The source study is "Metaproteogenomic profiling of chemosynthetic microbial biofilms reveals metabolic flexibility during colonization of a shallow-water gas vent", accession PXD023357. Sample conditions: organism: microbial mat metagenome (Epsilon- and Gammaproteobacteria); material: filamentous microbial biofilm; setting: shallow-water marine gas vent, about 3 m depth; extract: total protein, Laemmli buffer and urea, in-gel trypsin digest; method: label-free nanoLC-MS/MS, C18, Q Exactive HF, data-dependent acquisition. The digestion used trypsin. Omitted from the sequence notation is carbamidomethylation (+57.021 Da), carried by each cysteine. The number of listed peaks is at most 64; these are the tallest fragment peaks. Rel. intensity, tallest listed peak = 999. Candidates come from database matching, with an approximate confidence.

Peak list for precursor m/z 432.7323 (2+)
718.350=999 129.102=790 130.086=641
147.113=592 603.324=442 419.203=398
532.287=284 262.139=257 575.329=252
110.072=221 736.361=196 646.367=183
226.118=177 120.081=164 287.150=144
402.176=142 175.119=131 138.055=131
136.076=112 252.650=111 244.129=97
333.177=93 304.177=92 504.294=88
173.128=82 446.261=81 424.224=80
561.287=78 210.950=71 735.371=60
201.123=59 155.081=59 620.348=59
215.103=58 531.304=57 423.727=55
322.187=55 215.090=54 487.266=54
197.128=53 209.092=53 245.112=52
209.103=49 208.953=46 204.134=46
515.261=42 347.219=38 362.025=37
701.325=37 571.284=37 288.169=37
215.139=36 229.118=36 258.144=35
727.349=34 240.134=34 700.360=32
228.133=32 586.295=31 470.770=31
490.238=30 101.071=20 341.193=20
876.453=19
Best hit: FRDIADK (very high)
Mods: none; Formula: C38H61N11O12; Monoisotopic mass: 863.4501 Da; Error: -0.1 ppm; Precursor neutral mass: 863.450 Da; Order not shown by the fragments: F1-R2
Peak annotations:
imm F	120.081
y1-H2O	129.102
y1-NH3	130.086
y1	147.113
internal-DI-CO	201.123
internal-DI	229.118
y2-H2O	244.129
y2-NH3	245.112
y2	262.139
b2-NH3	287.150
b2	304.177
y3	333.177
b3-NH3	402.176
b3	419.203
prec-H2O²⁺	423.727
y4	446.261
a4	504.294
b4-NH3	515.261
b4	532.287
y5	561.287
a5	575.329
b5-NH3	586.295
b5	603.324
y6-NH3	700.360
b6-NH3	701.325
b6	718.350